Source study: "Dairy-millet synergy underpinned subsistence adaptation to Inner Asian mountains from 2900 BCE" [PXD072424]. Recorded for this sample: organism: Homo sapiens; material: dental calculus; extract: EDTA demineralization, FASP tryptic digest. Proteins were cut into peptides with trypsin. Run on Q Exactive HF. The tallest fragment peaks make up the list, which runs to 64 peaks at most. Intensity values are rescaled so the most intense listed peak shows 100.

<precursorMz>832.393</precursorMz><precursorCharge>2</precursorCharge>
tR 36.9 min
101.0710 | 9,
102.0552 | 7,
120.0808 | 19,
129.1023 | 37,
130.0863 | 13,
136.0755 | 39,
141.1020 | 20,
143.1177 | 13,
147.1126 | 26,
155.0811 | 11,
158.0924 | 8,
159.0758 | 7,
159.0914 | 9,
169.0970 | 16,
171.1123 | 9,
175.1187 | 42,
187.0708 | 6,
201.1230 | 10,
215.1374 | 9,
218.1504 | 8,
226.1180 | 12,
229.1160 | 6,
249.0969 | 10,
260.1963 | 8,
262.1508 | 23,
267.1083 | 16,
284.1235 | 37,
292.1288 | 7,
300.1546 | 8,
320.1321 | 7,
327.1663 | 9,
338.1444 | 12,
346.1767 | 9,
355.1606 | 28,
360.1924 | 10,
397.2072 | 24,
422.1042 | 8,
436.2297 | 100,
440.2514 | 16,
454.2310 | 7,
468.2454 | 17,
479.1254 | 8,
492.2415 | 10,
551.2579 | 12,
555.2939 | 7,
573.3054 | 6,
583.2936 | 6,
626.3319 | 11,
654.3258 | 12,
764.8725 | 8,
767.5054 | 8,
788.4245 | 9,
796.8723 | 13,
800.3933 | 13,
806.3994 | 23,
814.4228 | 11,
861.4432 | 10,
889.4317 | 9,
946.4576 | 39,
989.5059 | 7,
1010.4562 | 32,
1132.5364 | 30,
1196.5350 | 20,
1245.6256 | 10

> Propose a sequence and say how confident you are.
APGELWGM(+15.99)GGTVTESR
Posterior probability: 99%

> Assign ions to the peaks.
102.0552 is Imm-E; 141.1020 is a2; 158.0924 is y1-NH3; 159.0914 is Imm-W; 169.0970 is b2; 175.1187 is y1; 226.1180 is b3; 262.1508 is y2; 284.1235 is internal-PGE; 300.1546 is internal-GEL; 327.1663 is a4; 355.1606 is b4; 397.2072 is internal-PGEL; 440.2514 is a5; 468.2454 is b5; 492.2415 is y4; 626.3319 is a6; 654.3258 is b6; 764.8725 is y15-CH4SO 2+; 796.8723 is y15 2+; 800.3933 is precursor-CH4SO 2+; 806.3994 is y8; 889.4317 is y9-CH4SO; 946.4576 is y10-CH4SO; 1010.4562 is y10; 1132.5364 is y11-CH4SO; 1196.5350 is y11; 1245.6256 is y12-CH4SO